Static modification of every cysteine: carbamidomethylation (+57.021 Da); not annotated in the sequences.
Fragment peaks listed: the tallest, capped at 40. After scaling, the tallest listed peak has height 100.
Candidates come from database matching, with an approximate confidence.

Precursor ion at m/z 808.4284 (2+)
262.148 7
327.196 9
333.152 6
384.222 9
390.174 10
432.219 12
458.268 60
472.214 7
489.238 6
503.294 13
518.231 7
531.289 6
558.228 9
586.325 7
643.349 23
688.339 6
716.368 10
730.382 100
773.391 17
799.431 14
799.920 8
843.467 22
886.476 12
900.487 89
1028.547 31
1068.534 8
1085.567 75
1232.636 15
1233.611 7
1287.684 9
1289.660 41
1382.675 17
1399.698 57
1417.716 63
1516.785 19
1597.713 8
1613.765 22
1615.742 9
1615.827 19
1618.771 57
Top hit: VVQGFGQGISGQPVSR, secure
Molecular formula: C70H114N22O22
Calculated mass: 1614.8478 Da
Matched intensity: 79%
Bonds covered: 13 of 15
Source protein: IQ domain-containing protein N (Iqcn, A0A1D5RMD1)
Position in protein: 1332-1347
Order not shown by the fragments: P13-V14, S15-R16
Ions assigned:
262.148 y2
384.222 b4
390.174 internal-QGFG
432.219 internal-VQGF
458.268 y4
503.294 a5
531.289 b5
586.325 y5
643.349 y6
716.368 b7
730.382 y7
773.391 b8
799.431 parent-H2O++
799.920 parent-NH3++
843.467 y8
886.476 b9
900.487 y9
1028.547 y10
1068.534 y11-NH3
1085.567 y11
1232.636 y12
1289.660 y13
1399.698 y14-H2O
1417.716 y14
1516.785 y15

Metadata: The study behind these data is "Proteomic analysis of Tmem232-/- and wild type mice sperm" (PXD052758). Origin (species): Mus musculus. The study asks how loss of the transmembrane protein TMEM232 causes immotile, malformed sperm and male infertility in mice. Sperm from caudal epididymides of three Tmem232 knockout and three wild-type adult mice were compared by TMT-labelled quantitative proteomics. Experimental condition: material: sperm from caudal epididymis; time: 8 weeks old; multiplexed genotypes: Tmem232 knockout and wild type. Digestion was done with trypsin. MS instrument: timsTOF Pro. Note that fragments of known charge are reported as if singly charged.